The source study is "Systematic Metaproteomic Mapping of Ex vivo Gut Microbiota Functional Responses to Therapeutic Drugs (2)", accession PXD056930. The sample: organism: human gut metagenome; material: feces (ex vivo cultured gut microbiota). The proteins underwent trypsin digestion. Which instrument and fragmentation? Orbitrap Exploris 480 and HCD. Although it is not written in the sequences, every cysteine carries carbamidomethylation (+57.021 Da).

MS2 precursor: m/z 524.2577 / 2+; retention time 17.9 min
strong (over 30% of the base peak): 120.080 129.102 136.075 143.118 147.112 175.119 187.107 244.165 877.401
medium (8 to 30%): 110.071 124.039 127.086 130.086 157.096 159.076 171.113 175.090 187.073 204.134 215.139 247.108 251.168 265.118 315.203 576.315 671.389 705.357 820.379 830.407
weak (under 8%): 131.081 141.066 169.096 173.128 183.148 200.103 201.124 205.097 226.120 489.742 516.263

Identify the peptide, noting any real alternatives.
AVGDEGGFAPK
P(correct): 99%
Other possibilities: nothing close

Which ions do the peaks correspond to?
147.112 y1 +K, 244.165 y2 +P, 315.203 y3 +A, 576.315 y6 +GGF, 705.357 y7 +E, 820.379 y8 +D, 877.401 y9 +G, 171.113 b2 +AV, 129.102 y1-H2O, 130.086 y1-NH3, 143.118 a2, 157.096 internal-VG, 159.076 internal-EG-CO, 169.096 internal-AP, 187.073 internal-EG, 205.097 internal-GF, 120.080 imm. F

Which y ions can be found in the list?
y1, y2, y3, y6, y7, y8 and y9.

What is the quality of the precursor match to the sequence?
The calculated m/z comes out at 524.2589, for an error of -2.3 ppm.

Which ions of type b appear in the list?
b2.

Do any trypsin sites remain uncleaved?
No.